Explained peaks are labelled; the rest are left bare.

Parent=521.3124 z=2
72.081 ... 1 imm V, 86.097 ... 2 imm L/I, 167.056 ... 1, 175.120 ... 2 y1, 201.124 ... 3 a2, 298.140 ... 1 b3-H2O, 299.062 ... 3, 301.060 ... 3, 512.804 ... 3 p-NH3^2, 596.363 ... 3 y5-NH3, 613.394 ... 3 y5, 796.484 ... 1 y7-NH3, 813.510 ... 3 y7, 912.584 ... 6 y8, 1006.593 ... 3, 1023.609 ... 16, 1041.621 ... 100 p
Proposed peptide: EVSLPKRGR - almost certain
Chemical formula: C44H80N16O13; Calculated mass: 1040.6091 Da; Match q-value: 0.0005; Neutral mass: 1040.610 Da

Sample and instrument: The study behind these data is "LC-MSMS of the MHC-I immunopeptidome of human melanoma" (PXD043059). Sample origin: Homo sapiens. Recorded for this sample: extract: MHC class I immunoprecipitated peptides. Prep note: protease digestion skipped. For these measurements the instrument was orbitrap.